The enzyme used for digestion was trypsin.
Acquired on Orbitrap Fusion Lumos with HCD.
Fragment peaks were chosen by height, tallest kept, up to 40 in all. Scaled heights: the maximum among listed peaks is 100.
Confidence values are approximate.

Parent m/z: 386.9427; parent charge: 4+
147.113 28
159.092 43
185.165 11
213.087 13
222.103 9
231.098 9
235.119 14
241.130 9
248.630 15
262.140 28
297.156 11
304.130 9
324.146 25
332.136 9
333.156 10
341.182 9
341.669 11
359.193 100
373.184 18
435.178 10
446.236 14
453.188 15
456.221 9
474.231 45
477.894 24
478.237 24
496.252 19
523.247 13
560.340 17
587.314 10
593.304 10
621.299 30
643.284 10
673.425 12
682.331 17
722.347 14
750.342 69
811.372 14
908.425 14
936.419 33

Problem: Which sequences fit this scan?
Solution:
1. LTRDTFEWHPDK (prob. 99%)

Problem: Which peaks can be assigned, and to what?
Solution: 359.193 = y3+, 474.231 = internal TRDT, 159.092 = Imm-W, 262.140 = y2+, 147.113 = y1+, 324.146 = internal WH, 478.237 = y4-H2O+, 477.894 = y11+++, 496.252 = y4+, 373.184 = internal TRD, 682.331 = y5+, 453.188 = internal EWH, 248.630 = y4++, 811.372 = y6+, 235.119 = internal HP, 213.087 = internal PD, 341.669 = y5++, 435.178 = internal EWH-H2O, 333.156 = y5-NH3++, 587.314 = b5+, 341.182 = y3-H2O+